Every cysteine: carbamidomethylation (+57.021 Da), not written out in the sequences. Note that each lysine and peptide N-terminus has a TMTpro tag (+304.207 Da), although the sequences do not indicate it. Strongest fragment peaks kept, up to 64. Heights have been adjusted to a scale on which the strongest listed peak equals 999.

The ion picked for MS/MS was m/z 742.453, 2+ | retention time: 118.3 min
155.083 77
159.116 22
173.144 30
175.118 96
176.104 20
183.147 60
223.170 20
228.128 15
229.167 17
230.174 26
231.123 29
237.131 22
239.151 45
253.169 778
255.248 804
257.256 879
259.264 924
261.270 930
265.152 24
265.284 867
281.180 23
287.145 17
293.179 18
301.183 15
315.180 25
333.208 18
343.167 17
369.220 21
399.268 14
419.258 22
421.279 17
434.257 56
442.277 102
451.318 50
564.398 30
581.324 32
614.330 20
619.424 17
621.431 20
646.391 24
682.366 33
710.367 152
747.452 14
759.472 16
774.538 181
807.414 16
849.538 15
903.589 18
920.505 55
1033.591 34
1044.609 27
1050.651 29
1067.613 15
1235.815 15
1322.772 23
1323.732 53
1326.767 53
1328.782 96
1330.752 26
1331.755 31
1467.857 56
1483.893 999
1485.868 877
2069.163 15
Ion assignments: 434.257 -> b1 | 451.318 -> y1 | 564.398 -> y2 | 581.324 -> b2 | 682.366 -> a3 | 710.367 -> b3 | 774.538 -> y4 | 807.414 -> b4 | 903.589 -> y5 | 920.505 -> b5 | 1033.591 -> b6 | 1050.651 -> y6 | 1483.893 -> p
Best match: EFEPLLK (prob. 0.90)
PTMs: only the fixed ones
Molecular formula: C58[13C]14H116N10[15N]4O18
Calculated monoisotopic mass: 1482.8943 Da
Observed mass: 1482.891 Da
Order not fixed by the main ion series: none

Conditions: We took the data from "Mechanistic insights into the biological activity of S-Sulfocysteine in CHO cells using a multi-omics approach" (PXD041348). Sample origin: Cricetulus griseus. Recorded for this sample: run type: fraction series; strain: CHO-K1 GS; material: cells; extract: tryptic peptides, high pH reversed-phase fraction; fraction: fraction 3. The digesting enzyme was trypsin. Spectrometer: timsTOF Pro.